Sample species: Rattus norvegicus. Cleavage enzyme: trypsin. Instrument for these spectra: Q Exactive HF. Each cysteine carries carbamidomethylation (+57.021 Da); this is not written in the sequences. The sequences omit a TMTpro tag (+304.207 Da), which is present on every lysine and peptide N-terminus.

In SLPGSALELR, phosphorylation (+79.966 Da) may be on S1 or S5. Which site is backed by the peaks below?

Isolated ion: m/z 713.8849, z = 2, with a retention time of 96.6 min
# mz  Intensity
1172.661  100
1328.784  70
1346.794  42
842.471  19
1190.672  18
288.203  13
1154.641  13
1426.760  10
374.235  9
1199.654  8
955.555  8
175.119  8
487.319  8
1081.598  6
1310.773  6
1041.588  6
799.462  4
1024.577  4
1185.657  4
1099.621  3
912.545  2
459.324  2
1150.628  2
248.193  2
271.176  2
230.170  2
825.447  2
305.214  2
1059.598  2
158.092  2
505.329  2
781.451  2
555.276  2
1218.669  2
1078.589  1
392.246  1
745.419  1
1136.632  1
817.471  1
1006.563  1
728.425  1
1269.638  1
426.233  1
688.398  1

The fragment evidence, y7 at 745.419, y8 at 842.471 and y9 at 955.555, agrees with S1 but not with S5. The modification is located at S1, i.e. S(ph)LPGSALELR.

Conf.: confident, 99%
Assigned peaks: 842.471 (y8), 288.203 (y2), 1426.760 (p), 955.555 (y9), 175.119 (y1), 487.319 (b2-H3PO4), 1041.588 (b8-H3PO4), 799.462 (b6-H3PO4), 912.545 (b7-H3PO4), 271.176 (y2-NH3), 825.447 (y8-NH3), 305.214 (tag ion), 158.092 (y1-NH3), 745.419 (y7), 728.425 (b5-H3PO4), 688.398 (y6)